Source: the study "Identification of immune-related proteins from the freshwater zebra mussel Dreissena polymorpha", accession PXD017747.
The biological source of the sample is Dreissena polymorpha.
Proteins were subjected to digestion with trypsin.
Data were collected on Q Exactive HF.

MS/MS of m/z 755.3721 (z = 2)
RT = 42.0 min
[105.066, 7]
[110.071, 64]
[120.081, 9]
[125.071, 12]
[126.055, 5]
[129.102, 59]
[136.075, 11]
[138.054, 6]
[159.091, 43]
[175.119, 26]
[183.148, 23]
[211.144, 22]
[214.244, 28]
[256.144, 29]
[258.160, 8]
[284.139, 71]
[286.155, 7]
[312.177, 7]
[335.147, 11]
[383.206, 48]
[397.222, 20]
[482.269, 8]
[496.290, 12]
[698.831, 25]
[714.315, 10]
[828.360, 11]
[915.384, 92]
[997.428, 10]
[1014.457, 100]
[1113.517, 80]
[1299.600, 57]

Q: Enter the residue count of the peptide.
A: It contains 12 residues.

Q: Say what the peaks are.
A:
ion	m/z
y1 +R	175.119
y2 +C(+57.02)	335.147
y5 +NQH	714.315
y6 +N	828.360
y7 +S	915.384
y8 +V	1014.457
y9 +V	1113.517
y10 +W	1299.600
y11 2+ +P	698.831
b2 +IP	211.144
b3 +W	397.222
b4 +V	496.290
y8-NH3	997.428
a2	183.148
int. PW-CO	256.144
int. WV-CO	258.160
int. PW	284.139
int. WV	286.155
int. PWV	383.206
imm(H)	110.071
imm(W)	159.091

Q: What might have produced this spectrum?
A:
1. IPWVVSNNQHC(+57.02)R (99%)